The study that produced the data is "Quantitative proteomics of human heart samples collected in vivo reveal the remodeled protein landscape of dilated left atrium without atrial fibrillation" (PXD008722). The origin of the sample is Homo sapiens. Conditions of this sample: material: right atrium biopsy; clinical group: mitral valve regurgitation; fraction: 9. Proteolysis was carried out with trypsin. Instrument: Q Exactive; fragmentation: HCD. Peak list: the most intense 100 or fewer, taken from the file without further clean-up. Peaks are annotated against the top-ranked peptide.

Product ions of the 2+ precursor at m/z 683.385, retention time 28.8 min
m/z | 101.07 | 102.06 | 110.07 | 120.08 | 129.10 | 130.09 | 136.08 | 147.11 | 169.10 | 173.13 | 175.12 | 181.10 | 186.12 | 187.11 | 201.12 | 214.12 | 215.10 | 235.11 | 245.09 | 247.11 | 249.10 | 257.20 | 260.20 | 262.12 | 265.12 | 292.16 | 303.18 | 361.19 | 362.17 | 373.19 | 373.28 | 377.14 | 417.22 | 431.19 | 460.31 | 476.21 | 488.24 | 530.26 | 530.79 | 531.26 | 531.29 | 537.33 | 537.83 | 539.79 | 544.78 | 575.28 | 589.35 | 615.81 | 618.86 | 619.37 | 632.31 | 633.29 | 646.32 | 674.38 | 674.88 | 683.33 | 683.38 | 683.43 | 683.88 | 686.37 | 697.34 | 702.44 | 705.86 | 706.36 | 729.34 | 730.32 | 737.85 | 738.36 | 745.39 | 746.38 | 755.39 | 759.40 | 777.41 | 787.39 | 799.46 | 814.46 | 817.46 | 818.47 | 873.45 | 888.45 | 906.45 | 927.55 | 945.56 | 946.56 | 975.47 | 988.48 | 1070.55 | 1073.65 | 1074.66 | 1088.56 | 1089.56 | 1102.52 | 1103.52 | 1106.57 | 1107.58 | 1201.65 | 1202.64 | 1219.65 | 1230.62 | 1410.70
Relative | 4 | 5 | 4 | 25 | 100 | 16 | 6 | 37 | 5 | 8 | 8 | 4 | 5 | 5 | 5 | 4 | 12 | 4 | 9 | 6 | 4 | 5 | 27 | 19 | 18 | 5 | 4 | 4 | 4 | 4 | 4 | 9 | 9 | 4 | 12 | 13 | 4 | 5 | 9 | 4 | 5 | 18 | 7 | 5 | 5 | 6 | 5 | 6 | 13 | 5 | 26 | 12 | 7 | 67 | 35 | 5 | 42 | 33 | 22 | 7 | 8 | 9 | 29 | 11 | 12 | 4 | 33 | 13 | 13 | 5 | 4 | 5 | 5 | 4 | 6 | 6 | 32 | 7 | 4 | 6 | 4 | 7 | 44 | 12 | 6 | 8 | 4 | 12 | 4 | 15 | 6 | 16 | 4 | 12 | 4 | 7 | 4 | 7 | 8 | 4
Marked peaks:
  102.06 a1
  129.10 y1-H2O
  130.09 y1-NH3
  136.08 Y immonium
  147.11 y1
  173.13 internal-SI-CO
  201.12 internal-SI
  257.20 internal-KK
  260.20 y2
  265.12 a2
  292.16 internal-YK
  373.28 y3
  460.31 y4
  488.24 b8-H2O^2
  537.33 y9^2
  537.83 y9^2 isotope
  544.78 b9-H2O^2
  589.35 y5
  618.86 y10^2
  619.37 y10^2 isotope
  646.32 b5-H2O
  674.38 precursor-H2O^2
  674.88 precursor-H2O^2 isotope
  683.38 precursor^2
  683.88 precursor^2 isotope
  702.44 y6
  759.40 b6-H2O
  777.41 b6
  799.46 y7-H2O
  817.46 y7
  818.47 y7 isotope
  888.45 b7-H2O
  906.45 b7
  927.55 y8-H2O
  945.56 y8
  946.56 y8 isotope
  975.47 b8-H2O
  1073.65 y9
  1074.66 y9 isotope
  1088.56 b9-H2O
  1089.56 b9-H2O isotope
  1106.57 b9
  1107.58 b9 isotope
  1201.65 b10-H2O
  1202.64 b10-H2O isotope
  1219.65 b10
Best match: EYKKDLESIIK (prob. 99%)
PTMs: none | Elemental formula: C62H104N14O20 | Explained intensity: 59% | Bonds covered: 10 of 10 | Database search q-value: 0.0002 | Precursor neutral mass: 1364.755 Da | Order not shown by the fragments: none